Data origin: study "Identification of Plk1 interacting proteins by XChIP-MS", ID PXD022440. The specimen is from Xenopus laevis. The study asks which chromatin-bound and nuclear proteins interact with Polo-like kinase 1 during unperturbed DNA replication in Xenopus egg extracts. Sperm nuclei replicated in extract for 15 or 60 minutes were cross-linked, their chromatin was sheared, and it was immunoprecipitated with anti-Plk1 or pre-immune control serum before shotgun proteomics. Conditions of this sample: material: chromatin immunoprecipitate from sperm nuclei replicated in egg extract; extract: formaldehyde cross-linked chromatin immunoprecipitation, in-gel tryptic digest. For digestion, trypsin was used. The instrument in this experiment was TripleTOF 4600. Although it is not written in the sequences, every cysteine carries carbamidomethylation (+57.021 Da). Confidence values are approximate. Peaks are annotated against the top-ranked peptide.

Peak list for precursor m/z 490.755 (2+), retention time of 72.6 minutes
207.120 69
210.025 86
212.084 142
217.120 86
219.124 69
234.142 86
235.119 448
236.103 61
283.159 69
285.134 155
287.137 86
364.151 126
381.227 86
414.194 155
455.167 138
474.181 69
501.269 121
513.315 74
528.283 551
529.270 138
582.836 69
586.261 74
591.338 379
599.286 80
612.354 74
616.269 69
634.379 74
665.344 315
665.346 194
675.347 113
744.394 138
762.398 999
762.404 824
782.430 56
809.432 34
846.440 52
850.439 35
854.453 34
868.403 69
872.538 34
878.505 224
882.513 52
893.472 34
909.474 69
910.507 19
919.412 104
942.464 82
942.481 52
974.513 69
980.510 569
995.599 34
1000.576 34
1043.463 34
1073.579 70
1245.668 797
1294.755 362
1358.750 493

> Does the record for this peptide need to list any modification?
No, there is none to report.

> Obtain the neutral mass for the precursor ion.
Taking the proton mass 1.00728 off the m/z and then multiplying by 2 gives 979.495 Da.

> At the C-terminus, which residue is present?
Lysine (K)

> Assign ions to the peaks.
762.398 = y6, 980.510 = precursor, 528.283 = y4, 665.344 = y5, 744.394 = y6-H2O, 217.120 = y2-NH3, 234.142 = y2, 909.474 = y7

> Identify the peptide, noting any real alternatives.
AFPHFFSK - 99%

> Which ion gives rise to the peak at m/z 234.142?
mz=234.142; ion=y2; description=the last 2 residues (SK), charge 1+

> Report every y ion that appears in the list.
y2, y4, y5, y6 and y7.

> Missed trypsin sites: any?
Missed cleavages: none.